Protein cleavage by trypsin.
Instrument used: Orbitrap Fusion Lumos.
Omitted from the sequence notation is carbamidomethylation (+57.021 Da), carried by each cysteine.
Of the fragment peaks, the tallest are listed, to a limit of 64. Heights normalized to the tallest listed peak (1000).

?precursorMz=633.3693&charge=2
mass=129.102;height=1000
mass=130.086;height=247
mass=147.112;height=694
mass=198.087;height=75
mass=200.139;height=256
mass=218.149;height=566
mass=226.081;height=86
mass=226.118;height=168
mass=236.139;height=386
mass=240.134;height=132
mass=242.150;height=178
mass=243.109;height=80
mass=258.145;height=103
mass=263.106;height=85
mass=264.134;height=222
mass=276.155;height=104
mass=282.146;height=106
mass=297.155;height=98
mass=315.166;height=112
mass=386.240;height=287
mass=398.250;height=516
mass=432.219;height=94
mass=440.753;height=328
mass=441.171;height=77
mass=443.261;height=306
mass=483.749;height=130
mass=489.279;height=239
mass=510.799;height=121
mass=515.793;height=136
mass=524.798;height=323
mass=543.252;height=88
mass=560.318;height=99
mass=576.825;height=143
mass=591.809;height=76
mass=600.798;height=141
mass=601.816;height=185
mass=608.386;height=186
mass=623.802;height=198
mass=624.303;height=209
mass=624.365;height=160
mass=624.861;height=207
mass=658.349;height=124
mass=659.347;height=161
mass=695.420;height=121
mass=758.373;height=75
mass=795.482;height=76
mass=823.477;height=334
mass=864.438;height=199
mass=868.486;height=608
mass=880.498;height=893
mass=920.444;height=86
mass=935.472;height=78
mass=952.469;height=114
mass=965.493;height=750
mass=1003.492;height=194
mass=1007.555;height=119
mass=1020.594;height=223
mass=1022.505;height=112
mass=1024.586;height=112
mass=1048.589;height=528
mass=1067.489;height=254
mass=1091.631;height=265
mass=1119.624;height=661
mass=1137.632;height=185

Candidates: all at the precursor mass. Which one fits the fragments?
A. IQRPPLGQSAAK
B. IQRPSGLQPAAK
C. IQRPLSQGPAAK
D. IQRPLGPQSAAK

Candidate C, IQRPLSQGPAAK. Count the b and y ions that match: 12 for A, 15 for B, 20 for C and 14 for D.

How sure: 99%
Marked peaks: 147.112 y1, 218.149 y2, 386.240 y4, 443.261 y5, 658.349 y7, 868.486 y9, 1024.586 y10, 576.825 y11++, 242.150 b2, 398.250 b3, 608.386 b5, 695.420 b6, 823.477 b7, 880.498 b8, 440.753 b8++, 489.279 b9++, 1048.589 b10, 524.798 b10++, 1119.624 b11, 560.318 b11++, 129.102 y1-H2O, 130.086 y1-NH3, 200.139 y2-H2O, 1007.555 y10-NH3, 515.793 b10-H2O++, 795.482 a7, 1020.594 a10, 1091.631 a11, 624.365 precursor-H2O++, 624.861 precursor-NH3++, 226.118 internal GPA, 240.134 internal PAA, 297.155 internal GPAA